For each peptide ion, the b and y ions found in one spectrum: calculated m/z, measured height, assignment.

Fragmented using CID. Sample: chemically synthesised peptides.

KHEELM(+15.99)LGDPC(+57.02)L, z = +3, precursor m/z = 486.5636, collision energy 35
198.106|0.001 [b3^2]
266.161|0.001 [b2]
292.133|0.007 [y2]
319.169|0.001 [b5^2]
389.185|0.031 [y3]
392.687|0.002 [b6^2]
395.204|0.148 [b3]
449.229|0.012 [b7^2]
477.739|0.047 [b8^2]
504.212|0.001 [y4]
524.246|0.001 [b4]
535.253|0.109 [b9^2]
561.234|0.001 [y5]
583.779|0.036 [b10^2]
637.330|0.002 [b5]
663.794|1.000 [b11^2]
674.318|0.003 [y6]
784.366|0.001 [b6]
821.353|0.001 [y7]
897.450|0.001 [b7]
954.471|0.001 [b8]
1069.498|0.005 [b9]

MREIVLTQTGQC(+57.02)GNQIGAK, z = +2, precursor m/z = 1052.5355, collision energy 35
388.255|0.180 [y4]
417.191|0.165 [b3]
516.314|0.064 [y5]
516.748|0.064 [y10^2]
530.276|0.317 [b4]
565.305|0.011 [b10^2]
567.272|0.018 [y11^2]
629.335|0.825 [b11^2]
629.344|0.825 [b5]
630.357|0.228 [y6]
631.301|0.036 [y12^2]
681.825|0.014 [y13^2]
687.378|0.200 [y7]
709.350|0.019 [b12^2]
737.861|0.015 [b13^2]
738.367|0.021 [y14^2]
742.428|1.000 [b6]
794.882|0.083 [b14^2]
843.476|0.472 [b7]
844.443|0.180 [y16^2]
847.409|0.347 [y8]
943.964|0.157 [b17^2]
971.534|0.800 [b8]
975.468|0.154 [y9]
987.015|0.088 [y18^2]
1032.489|0.467 [y10]
1072.582|0.334 [b9]
1129.603|0.230 [b10]
1133.537|0.436 [y11]
1257.662|0.627 [b11]
1261.595|0.242 [y12]
1362.643|0.764 [y13]
1417.693|0.227 [b12]
1474.714|0.152 [b13]
1475.727|0.626 [y14]
1574.796|0.247 [y15]
1588.757|0.351 [b14]
1687.880|0.065 [y16]
1716.816|0.376 [b15]
1816.922|0.072 [y17]
1829.900|0.542 [b16]
1886.921|0.091 [b17]
1957.958|0.095 [b18]

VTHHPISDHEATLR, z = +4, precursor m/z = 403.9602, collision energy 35
159.085|0.001 [b4^3]
175.119|0.035 [y1]
195.129|0.014 [y3^2]
201.123|0.061 [b2]
229.131|0.005 [b6^3]
230.648|0.001 [y4^2]
238.124|0.014 [b4^2]
258.142|0.018 [b7^3]
286.651|0.012 [b5^2]
288.203|0.020 [y2]
295.169|0.008 [y5^2]
296.484|0.001 [b8^3]
310.154|0.001 [y8^3]
338.182|0.020 [b3]
342.170|0.065 [b9^3]
343.193|0.020 [b6^2]
363.698|0.066 [y6^2]
380.200|0.570 [y10^3]
385.184|0.205 [b10^3]
389.251|0.078 [y3]
408.863|0.027 [b11^3]
421.212|0.006 [y7^2]
425.886|0.096 [y11^3]
442.546|0.008 [b12^3]
444.222|0.027 [b8^2]
460.288|0.141 [y4]
464.728|0.093 [y8^2]
471.573|1.000 [y12^3]
475.241|0.102 [b4]
480.241|0.003 [b13^3]
505.255|0.736 [y13^3]
512.752|0.093 [b9^2]
521.270|0.026 [y9^2]
569.796|0.271 [y10^2]
572.294|0.002 [b5]
577.273|0.006 [b10^2]
589.330|0.057 [y5]
612.791|0.001 [b11^2]
638.326|0.093 [y11^2]
663.315|0.003 [b12^2]
685.378|0.002 [b6]
706.855|0.001 [y12^2]
719.857|0.001 [b13^2]
726.389|0.004 [y6]
772.410|0.001 [b7]
841.416|0.001 [y7]
887.437|0.009 [b8]
928.448|0.005 [y8]
1024.496|0.001 [b9]
1041.532|0.002 [y9]
1138.585|0.001 [y10]

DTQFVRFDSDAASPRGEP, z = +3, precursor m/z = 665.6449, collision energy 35
217.082|0.003 [b2]
245.113|0.002 [y2]
278.148|0.008 [y5^2]
302.135|0.003 [y3]
321.664|0.027 [y6^2]
345.140|0.019 [b3]
357.182|0.035 [y7^2]
374.193|0.010 [b6^2]
392.701|0.021 [y8^2]
450.215|0.014 [y9^2]
458.236|0.006 [y4]
492.209|0.036 [b4]
493.731|0.020 [y10^2]
505.241|0.022 [b8^2]
548.757|0.058 [b9^2]
551.244|0.030 [y11^2]
555.289|0.306 [y5]
591.277|0.055 [b5]
606.270|0.092 [b10^2]
624.778|0.040 [y12^2]
642.321|1.000 [y6]
677.307|0.241 [b12^2]
702.829|0.094 [y13^2]
713.358|0.335 [y7]
720.823|0.317 [b13^2]
747.378|0.034 [b6]
752.363|0.067 [y14^2]
769.350|0.004 [b14^2]
784.395|0.043 [y8]
825.897|0.106 [y15^2]
847.400|0.035 [b15^2]
875.911|0.006 [b16^2]
889.926|0.034 [y16^2]
894.447|0.013 [b7]
899.422|0.024 [y9]
940.432|0.919 [b17^2]
940.450|0.919 [y17^2]
986.454|0.016 [y10]
1009.474|0.039 [b8]
1096.506|0.018 [b9]
1101.481|0.003 [y11]
1211.533|0.017 [b10]
1248.549|0.001 [y12]
1282.570|0.024 [b11]
1353.607|0.009 [b12]

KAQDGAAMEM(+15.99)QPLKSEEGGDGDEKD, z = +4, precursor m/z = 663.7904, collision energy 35
196.095|0.002 [y3^2]
200.139|0.007 [b2]
222.116|0.005 [b4^2]
262.140|0.062 [y2]
282.119|0.007 [y5^2]
286.145|0.005 [b6^2]
321.664|0.027 [b7^2]
328.198|0.027 [b3]
339.632|0.054 [y6^2]
368.143|0.076 [y7^2]
387.184|0.083 [b8^2]
391.182|0.106 [y3]
396.654|0.204 [y8^2]
422.509|0.006 [y12^3]
443.225|0.109 [b4]
451.705|0.108 [b9^2]
460.204|0.016 [y13^3]
461.175|0.125 [y9^2]
492.555|0.104 [y14^3]
500.246|0.035 [b5]
505.915|0.267 [b14^3]
506.209|0.267 [y4]
525.223|0.266 [b10^2]
525.697|0.266 [y10^2]
534.925|0.085 [b15^3]
535.241|0.085 [y15^3]
563.231|0.360 [y5]
569.213|0.135 [y11^2]
571.283|0.201 [b6]
577.940|0.183 [b16^3]
584.253|0.254 [y16^3]
589.252|0.600 [b11^2]
620.954|0.270 [b17^3]
627.267|0.144 [y17^3]
633.260|0.095 [y12^2]
637.779|0.060 [b12^2]
639.961|0.368 [b18^3]
642.321|0.347 [b7]
670.947|0.006 [y18^3]
678.258|0.169 [y6]
689.802|0.036 [y13^2]
694.321|0.445 [b13^2]
694.626|0.445 [y19^3]
716.318|0.073 [b21^3]
718.305|0.033 [y20^3]
735.279|0.320 [y7]
737.312|0.047 [y21^3]
738.328|1.000 [y14^2]
754.660|0.132 [b22^3]
758.368|0.546 [b14^2]
773.361|0.208 [b8]
775.655|0.053 [y22^3]
792.301|0.795 [y8]
797.674|0.573 [b23^3]
801.884|0.338 [b15^2]
802.358|0.338 [y15^2]
818.341|0.010 [y23^3]
866.406|0.821 [b16^2]
875.875|0.209 [y16^2]
902.404|0.159 [b9]
921.343|0.447 [y9]
930.927|0.594 [b17^2]
940.397|0.223 [y17^2]
959.438|0.161 [b18^2]
987.948|0.092 [b19^2]
1005.917|0.067 [y18^2]
1041.436|0.033 [y19^2]
1045.462|0.028 [b20^2]
1049.439|0.070 [b10]
1050.386|0.049 [y10]
1073.973|0.016 [b21^2]
1076.954|0.003 [y20^2]
1105.465|0.002 [y21^2]
1131.486|0.013 [b22^2]
1137.418|0.021 [y11]
1162.978|0.003 [y22^2]
1177.498|0.066 [b11]
1196.007|0.209 [b23^2]
1262.526|0.002 [y24^2]
1274.550|0.001 [b12]
1387.634|0.009 [b13]
1475.650|0.002 [y14]
1731.804|0.001 [b16]

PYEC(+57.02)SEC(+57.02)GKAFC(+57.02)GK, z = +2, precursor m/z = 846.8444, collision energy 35
261.123|0.186 [b2]
364.165|0.671 [y3]
384.197|0.028 [y7^2]
390.166|0.432 [b3]
464.212|0.038 [y8^2]
511.233|0.590 [y4]
550.197|0.329 [b4]
556.213|0.143 [b9^2]
572.250|0.026 [y10^2]
582.270|1.000 [y5]
637.229|0.080 [b5]
710.365|0.208 [y6]
716.786|0.900 [y12^2]
745.281|0.022 [b12^2]
766.271|0.280 [b6]
767.387|0.814 [y7]
773.792|0.155 [b13^2]
798.318|0.283 [y13^2]
926.302|0.254 [b7]
927.418|0.764 [y8]
983.323|0.239 [b8]
1056.460|0.348 [y9]
1111.418|0.343 [b9]
1143.492|0.664 [y10]
1182.455|0.426 [b10]
1303.523|0.357 [y11]
1329.524|0.579 [b11]
1432.565|0.250 [y12]
1489.554|0.219 [b12]
1546.576|0.015 [b13]
1595.629|0.031 [y13]